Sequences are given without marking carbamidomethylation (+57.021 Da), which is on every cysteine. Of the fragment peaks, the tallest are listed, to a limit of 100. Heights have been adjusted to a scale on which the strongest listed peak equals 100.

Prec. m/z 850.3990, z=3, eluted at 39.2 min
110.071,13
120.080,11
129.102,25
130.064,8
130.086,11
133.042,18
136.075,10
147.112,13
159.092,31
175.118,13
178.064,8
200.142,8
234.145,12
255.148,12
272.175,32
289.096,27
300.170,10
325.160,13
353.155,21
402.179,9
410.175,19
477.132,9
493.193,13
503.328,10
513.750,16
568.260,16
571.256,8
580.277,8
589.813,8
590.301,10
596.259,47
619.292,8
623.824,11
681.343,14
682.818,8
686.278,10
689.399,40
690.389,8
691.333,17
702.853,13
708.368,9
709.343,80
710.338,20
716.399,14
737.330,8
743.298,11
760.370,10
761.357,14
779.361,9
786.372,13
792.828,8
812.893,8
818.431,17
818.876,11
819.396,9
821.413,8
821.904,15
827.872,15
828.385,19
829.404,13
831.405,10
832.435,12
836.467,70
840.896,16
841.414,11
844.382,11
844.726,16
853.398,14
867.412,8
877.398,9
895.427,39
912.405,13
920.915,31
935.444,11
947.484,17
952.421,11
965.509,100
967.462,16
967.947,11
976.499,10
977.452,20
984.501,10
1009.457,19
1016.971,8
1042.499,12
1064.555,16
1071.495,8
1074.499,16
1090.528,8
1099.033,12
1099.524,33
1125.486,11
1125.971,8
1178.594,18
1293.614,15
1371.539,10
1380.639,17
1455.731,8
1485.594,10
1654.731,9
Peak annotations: 147.112 y1, 234.145 y2, 503.328 y4, 689.399 y6, 836.467 y7, 965.509 y8, 1064.555 y9, 1178.594 y10, 589.813 y10++, 1654.731 y15, 827.872 y15++, 920.915 y16++, 977.452 y17++, 353.155 b4, 410.175 b5, 596.259 b6, 709.343 b7, 895.427 b8, 1009.457 b10, 1371.539 b13, 686.278 b13++, 1485.594 b14, 743.298 b14++, 792.828 b15++, 129.102 y1-H2O, 130.086 y1-NH3, 947.484 y8-H2O, 818.876 y15-H2O++, 912.405 y16-NH3++, 691.333 b7-H2O, 877.398 b8-H2O, 325.160 a4, 568.260 a6, 681.343 a7, 844.382 precursor-H2O+++, 844.726 precursor-NH3+++, 272.175 internal WI-CO, 300.170 internal WI, 110.071 imm(H), 120.080 imm(F), 133.042 imm(C(cam)), 159.092 imm(W)
Top hit: TGGHGWIWGGCSDNVEFGERISK
Certainty: probable, 90%
Modifications: only the fixed ones; Precursor error: +7.8 ppm; Backbone bonds with an ion: 14 of 22; Neutral mass: 2548.175 Da; Order taken from the database: T1-H4, C11-D13, G18-E19, R20-I21

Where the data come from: Sample details: run type: standard. The method of fragmentation was HCD. Source: synthetic peptides.